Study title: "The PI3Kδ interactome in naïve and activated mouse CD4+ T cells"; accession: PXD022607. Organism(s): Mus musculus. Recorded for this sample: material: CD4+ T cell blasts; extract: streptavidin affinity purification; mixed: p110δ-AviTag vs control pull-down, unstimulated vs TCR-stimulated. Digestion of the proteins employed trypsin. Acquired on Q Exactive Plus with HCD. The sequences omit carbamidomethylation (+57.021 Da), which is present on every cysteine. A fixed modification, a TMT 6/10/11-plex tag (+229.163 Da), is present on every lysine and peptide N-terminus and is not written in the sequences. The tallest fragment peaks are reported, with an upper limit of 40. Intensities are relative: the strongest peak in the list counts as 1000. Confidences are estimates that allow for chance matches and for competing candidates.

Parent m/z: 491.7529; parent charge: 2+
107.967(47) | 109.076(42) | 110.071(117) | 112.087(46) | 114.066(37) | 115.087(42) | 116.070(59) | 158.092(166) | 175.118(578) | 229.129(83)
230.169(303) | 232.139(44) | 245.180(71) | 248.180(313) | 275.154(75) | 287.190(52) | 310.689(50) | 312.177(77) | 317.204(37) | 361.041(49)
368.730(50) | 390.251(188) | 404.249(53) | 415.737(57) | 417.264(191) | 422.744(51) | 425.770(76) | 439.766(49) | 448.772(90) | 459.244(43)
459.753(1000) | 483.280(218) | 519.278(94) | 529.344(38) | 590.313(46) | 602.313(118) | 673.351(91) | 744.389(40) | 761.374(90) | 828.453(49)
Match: SMAM[Oxidation]AAR
Assignment confidence: 0.70
Close rivals: SM[Oxidation]AMAAR (prob. 0.30)
Taxon: Mus musculus; Measured neutral mass: 981.491 Da
Annotated peaks (first sequence): 175.118 = y1 | 317.204 = b1 | 519.278 = b3 | 158.092 = y1-NH3 | 229.129 = y2-NH3 | 602.313 = b4-CH4SO | 673.351 = b5-CH4SO | 744.389 = b6-CH4SO | 459.753 = p-CH4SO++ | 112.087 = Imm-R-NH3 | 230.169 = whole tag